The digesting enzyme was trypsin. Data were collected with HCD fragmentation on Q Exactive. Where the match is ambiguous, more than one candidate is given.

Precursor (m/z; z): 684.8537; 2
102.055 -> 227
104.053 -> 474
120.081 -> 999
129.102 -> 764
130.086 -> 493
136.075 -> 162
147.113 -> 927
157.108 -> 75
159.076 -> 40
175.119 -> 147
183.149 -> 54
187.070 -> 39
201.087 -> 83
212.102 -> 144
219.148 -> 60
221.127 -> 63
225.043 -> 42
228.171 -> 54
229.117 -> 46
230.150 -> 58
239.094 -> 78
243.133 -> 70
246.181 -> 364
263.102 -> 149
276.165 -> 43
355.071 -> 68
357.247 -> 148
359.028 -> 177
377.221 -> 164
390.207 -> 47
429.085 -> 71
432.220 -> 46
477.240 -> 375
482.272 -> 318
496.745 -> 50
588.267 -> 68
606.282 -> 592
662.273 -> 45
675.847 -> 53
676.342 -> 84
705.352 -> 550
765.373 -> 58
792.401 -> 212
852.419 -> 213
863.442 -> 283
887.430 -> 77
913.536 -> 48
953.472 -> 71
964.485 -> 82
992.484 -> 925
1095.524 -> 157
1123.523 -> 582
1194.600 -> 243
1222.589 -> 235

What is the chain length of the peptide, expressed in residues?
Residues: 11.

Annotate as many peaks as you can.
102.055  immonium E
104.053  immonium M
120.081  immonium F
129.102  y1-18
130.086  y1-17
136.075  immonium Y
147.113  y1
201.087  internal-AE
228.171  y2-18
229.117  internal-LD
246.181  y2
377.221  y3
432.220  b7^2+
482.272  b4
496.745  b8^2+
675.847  prec-18^2+
676.342  prec-17^2+
792.401  b6
863.442  b7
887.430  y7
964.485  a8
992.484  b8
1095.524  a9
1123.523  b9
1194.600  a10
1222.589  b10

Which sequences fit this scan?
RPLDYFAEMVK
Estimated confidence: 99%
Probable second peptide in the scan: TKEYLEFDATFVESNTR, 3+, precursor 684.00. Ions: y1 175.119, b2 230.150, y2 276.165, y3 390.207, y4 477.240, y5 606.282, y6 705.352, y7 852.419, y8 953.472